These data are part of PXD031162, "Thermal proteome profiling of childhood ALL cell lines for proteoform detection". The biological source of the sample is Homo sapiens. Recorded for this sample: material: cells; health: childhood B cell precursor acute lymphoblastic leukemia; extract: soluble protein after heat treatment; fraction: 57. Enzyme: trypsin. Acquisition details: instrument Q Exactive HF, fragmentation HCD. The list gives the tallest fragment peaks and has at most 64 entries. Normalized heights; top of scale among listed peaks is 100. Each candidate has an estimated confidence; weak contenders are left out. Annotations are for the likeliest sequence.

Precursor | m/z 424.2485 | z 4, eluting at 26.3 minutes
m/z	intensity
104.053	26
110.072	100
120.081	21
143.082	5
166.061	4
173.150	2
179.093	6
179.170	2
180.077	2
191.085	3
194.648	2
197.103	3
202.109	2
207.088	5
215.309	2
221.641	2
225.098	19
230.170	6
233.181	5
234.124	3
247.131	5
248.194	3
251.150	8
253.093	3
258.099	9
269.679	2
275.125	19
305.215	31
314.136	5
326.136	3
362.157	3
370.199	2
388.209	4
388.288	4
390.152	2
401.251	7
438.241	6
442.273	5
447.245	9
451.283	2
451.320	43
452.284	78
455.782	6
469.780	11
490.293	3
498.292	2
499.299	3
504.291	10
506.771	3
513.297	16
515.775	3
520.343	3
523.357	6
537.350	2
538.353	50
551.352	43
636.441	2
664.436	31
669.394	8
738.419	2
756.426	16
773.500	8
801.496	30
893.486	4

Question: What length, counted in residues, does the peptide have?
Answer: 9 residues.

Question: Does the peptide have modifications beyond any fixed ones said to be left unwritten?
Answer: Yes: a TMTpro tag on the N-terminus and a TMTpro tag on K9.

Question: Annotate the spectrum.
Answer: y1 at 451.32; y2 at 538.35; y2^2+ at 269.68; y3 at 669.39; y4 at 756.43; y5 at 893.49; y5^2+ at 447.25; y6^2+ at 515.78; b1 at 452.28; b2 at 551.35; b3 at 664.44; b4 at 801.50; b4^2+ at 401.25; b5^2+ at 469.78; b6^2+ at 513.30; y2-H2O at 520.34; y4-H2O at 738.42; y4-NH3^2+ at 370.20; y5-H2O^2+ at 438.24; y6-H2O^2+ at 506.77; b6-H2O^2+ at 504.29; a2 at 523.36; a3 at 636.44; a4 at 773.50; int(HS-CO) at 197.10; int(HS-H2O) at 207.09; int(HS) at 225.10; int(HH-CO) at 247.13; int(IH) at 251.15; int(HH) at 275.13; int(HHS) at 362.16; int(IHH) at 388.21; immonium M at 104.05; immonium H at 110.07; immonium F at 120.08; whole tag at 305.22

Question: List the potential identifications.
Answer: (+304.21)-FVIHHSMSK(+304.21)
Estimated probability: 99%